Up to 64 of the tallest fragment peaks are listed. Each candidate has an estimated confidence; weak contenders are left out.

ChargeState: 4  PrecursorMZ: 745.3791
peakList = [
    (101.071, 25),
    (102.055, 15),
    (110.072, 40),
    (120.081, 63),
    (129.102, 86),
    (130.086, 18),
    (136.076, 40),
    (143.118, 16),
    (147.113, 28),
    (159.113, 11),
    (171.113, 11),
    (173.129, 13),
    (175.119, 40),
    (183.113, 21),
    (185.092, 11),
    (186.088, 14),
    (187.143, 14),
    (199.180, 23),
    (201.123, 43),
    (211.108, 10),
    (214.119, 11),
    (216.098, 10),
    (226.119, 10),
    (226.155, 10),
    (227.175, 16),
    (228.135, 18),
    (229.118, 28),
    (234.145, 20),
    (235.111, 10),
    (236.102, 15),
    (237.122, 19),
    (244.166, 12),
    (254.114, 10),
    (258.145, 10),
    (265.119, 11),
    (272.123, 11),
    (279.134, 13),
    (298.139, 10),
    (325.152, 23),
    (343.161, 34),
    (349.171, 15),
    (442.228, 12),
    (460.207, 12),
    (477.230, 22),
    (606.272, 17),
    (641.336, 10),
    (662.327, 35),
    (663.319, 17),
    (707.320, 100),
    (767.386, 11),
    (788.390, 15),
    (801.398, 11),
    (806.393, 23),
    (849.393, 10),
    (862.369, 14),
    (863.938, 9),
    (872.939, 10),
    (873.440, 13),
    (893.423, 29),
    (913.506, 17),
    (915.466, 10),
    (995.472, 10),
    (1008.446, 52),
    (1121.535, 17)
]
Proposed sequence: EVNVKW(+31.99)KVDGVVQSSGILDSVTEQDSK (prob. 0.80)
Fragment annotation:
y1	147.113
y2	234.145
y3	349.171
y4	477.230
y5	606.272
y6	707.320
y7	806.393
y8	893.423
y9	1008.446
y10	1121.535
b2	229.118
b3	343.161
b4	442.228
b6	788.390
b16++	872.939
y1-H2O	129.102
y1-NH3	130.086
y4-NH3	460.207
b2-H2O	211.108
b3-H2O	325.152
b16-H2O++	863.938
a1	102.055
a2	201.123
GI-CO internal	143.118
GI internal	171.113
IL-CO internal	199.180
VN internal	214.119
QS internal	216.098
IL internal	227.175
VQ internal	228.135
SGI internal	258.145
VDG internal	272.123
imm Q	101.071
b16++ isotope	873.440

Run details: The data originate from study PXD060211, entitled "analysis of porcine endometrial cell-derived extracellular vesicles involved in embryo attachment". Sample organism: Sus scrofa domesticus. Proteins were subjected to digestion with trypsin. Spectra from Q Exactive.